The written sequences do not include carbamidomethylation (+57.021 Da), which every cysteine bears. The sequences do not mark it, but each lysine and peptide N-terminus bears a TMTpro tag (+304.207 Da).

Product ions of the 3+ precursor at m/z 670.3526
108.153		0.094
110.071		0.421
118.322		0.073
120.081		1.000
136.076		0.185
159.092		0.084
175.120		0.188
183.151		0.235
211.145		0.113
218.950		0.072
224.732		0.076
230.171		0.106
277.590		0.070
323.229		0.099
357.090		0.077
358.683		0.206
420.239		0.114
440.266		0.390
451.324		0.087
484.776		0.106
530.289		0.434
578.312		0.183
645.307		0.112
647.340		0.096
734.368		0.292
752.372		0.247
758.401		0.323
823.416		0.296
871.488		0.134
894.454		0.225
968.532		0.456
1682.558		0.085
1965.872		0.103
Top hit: DASSSAAFPILDHFAR - high, 99%
Molecular formula: C84[13C]7H138N22[15N]2O27; Calculated monoisotopic mass: 2008.0339 Da; Matched intensity: 73%; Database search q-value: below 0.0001; Species: Mus musculus; Measured neutral mass: 2008.036 Da
Fragment assignments:
110.071: imm. H
120.081: imm. F
175.120: y1+
183.151: int PI-CO
211.145: int PI
420.239: b1+
484.776: y8++
530.289: y4+
578.312: b3+
645.307: y5+
647.340: b4-H2O+
734.368: b5-H2O+
752.372: b5+
758.401: y6+
823.416: b6+
871.488: y7+
894.454: b7+
968.532: y8+

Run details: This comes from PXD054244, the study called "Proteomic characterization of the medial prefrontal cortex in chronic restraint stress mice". The sample material stems from Mus musculus. Conditions of this sample: material: medial prefrontal cortex. Proteins were cut into peptides with trypsin. The measurements were made on Orbitrap Fusion Lumos.